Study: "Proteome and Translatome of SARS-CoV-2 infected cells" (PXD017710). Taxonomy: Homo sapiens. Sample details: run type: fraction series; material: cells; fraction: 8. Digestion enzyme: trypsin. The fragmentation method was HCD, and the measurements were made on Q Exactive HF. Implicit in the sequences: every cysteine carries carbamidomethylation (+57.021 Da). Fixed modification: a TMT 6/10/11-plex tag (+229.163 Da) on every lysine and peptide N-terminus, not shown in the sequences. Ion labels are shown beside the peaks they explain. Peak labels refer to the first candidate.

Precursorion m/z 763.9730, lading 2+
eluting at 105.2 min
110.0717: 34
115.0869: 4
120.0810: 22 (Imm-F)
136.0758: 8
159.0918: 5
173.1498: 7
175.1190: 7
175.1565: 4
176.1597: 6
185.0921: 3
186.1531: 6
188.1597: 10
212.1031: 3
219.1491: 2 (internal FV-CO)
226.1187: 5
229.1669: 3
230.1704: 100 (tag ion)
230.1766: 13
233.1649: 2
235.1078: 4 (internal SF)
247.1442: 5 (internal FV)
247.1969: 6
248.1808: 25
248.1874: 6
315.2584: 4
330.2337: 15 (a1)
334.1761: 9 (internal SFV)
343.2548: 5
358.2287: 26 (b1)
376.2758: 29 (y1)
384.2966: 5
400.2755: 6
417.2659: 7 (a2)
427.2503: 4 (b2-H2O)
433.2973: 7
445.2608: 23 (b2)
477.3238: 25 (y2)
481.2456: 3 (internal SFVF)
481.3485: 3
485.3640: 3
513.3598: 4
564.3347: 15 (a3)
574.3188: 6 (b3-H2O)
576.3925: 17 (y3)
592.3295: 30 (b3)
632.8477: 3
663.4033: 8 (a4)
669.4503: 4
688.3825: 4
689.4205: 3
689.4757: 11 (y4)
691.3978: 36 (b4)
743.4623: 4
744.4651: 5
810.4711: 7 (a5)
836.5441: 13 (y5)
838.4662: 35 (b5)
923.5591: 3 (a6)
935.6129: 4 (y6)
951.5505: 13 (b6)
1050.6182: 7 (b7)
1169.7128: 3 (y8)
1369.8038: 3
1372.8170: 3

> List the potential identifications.
QSFVFIVTK - very strong

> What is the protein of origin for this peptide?
Phosphopantothenate--cysteine ligase (PPCS, Q9HAB8), residues 264 to 272.

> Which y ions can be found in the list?
y1, y2, y3, y4, y5, y6 and y8.

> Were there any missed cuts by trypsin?
It has none.